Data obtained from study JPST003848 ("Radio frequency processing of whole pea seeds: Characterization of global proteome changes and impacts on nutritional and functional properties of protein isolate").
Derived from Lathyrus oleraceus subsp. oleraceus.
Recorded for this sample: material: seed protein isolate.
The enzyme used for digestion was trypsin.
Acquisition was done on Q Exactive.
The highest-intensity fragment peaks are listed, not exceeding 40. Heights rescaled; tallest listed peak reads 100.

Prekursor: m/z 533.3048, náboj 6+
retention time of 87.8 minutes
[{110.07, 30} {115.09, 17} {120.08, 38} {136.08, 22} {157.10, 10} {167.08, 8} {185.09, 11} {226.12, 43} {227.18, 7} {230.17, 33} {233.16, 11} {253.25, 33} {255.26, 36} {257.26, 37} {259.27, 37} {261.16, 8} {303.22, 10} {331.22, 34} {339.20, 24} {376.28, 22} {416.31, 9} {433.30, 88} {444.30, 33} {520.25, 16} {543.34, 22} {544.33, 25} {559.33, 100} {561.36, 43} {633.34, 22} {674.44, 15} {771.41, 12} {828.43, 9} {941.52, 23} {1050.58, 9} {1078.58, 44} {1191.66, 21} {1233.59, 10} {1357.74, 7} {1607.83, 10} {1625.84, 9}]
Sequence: (+229.16)-TIDPN(+0.98)GLHLPSYSPSPQLIFIIQGK(+229.16) (confident, 98%)
Modified residues: a TMT 6/10/11-plex tag on the N-terminus, deamidation on N5 and a TMT 6/10/11-plex tag on K25; Molecular formula: C143[13C]8H238N32[15N]2O41; Calculated mass: 3193.7793 Da; Intensity explained: 83%; Cleavages seen: 13 of 24; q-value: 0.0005; Observed mass: 3193.785 Da; Order not fixed by the main ion series: P4-N5, P10-S13, P14-I21
Assignments:
110.07  imm(H)
120.08  imm(F)
136.08  imm(Y)
157.10  internal-PS-28
167.08  internal-PS-18
185.09  internal-PS
226.12  internal-PQ
227.18  internal-LI
230.17  cleaved tag
233.16  internal-IF-28
261.16  internal-IF
303.22  a1
331.22  b1
339.20  internal-PQL
376.28  y1
416.31  a2
433.30  y2
444.30  b2
520.25  internal-PN(+0.98)GLH
543.34  y3-18
544.33  y3-17
559.33  b3
561.36  y3
633.34  internal-PN(+0.98)GLHL
674.44  y4
771.41  b5
828.43  b6
941.52  b7
1050.58  a8
1078.58  b8
1191.66  b9
1357.74  b11-18
1607.83  b13-18
1625.84  b13